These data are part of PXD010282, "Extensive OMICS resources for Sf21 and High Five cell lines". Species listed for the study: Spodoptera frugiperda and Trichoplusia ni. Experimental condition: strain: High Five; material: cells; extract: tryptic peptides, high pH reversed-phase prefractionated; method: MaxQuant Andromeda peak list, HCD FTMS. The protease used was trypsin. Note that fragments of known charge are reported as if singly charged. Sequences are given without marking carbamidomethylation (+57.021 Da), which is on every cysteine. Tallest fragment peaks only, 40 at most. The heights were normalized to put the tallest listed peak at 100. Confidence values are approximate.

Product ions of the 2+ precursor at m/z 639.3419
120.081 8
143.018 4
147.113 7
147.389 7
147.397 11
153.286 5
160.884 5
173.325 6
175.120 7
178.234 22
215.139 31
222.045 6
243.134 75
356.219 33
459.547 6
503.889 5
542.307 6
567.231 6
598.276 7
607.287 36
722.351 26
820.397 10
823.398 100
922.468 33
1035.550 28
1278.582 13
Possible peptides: {"LELVTGGSAATMK": "90%"}
Mods: none | Molecular formula: C54H96N14O19S | Precursor mass error: -0.3 ppm | Matched intensity: 66% | Observed mass: 1276.669 Da
Annotation:
y1: 147.113
a2: 215.139
b2: 243.134
b3: 356.219
y8: 722.351
y9: 823.398
y10: 922.468
y11: 1035.550